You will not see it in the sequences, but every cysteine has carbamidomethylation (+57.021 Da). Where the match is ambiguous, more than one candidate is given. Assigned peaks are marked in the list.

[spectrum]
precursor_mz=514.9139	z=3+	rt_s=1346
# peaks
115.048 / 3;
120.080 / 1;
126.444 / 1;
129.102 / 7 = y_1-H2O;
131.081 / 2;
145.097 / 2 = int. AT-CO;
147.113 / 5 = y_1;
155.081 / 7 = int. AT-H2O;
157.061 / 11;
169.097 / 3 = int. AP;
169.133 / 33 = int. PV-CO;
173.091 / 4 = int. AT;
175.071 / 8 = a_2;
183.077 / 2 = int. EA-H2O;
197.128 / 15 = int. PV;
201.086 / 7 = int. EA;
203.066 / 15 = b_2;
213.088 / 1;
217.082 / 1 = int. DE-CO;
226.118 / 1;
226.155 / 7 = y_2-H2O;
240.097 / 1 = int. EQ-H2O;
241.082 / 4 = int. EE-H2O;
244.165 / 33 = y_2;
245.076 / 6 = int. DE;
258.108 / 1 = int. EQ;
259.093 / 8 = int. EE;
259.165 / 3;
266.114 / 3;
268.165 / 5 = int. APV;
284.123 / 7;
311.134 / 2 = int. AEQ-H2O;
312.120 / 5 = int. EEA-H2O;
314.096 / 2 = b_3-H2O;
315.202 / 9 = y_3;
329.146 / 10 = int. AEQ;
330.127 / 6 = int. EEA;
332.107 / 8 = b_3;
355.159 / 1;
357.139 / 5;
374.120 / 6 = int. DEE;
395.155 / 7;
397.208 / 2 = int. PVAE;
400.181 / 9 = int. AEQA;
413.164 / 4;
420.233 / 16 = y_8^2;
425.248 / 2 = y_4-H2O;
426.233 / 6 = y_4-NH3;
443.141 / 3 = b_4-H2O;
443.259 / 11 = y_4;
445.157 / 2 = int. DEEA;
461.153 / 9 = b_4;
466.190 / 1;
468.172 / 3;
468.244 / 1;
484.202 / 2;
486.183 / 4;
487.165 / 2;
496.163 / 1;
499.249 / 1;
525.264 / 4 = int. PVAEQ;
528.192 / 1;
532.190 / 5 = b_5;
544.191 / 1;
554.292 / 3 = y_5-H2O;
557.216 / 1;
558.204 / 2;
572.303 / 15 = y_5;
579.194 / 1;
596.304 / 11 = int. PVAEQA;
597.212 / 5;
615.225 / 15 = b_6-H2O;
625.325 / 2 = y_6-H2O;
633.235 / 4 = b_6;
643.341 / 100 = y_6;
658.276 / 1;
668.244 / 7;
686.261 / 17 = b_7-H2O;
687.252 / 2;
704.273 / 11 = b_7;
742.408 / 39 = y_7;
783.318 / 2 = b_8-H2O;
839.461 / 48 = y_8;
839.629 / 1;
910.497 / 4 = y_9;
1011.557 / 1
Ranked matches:
1. SDEEATAPVAEQAPK | firm
Mods: none; Formula: C64H103N17O27; Error: -0.7 ppm; Matched intensity: 86%; Bonds covered: 13 of 14; Measured neutral mass: 1541.720 Da; Residues whose order the peaks leave open: S1-D2

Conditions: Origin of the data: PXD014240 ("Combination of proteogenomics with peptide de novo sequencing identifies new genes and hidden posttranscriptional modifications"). Material from Sordaria macrospora was analysed. Sample conditions: strain: R19027 (wild type); genotype: wild type; genome: PRJNA391581; material: mycelium; time: 7 days; medium: BMM liquid medium; method: trypsin digestion, pH 8. The digest was prepared with trypsin.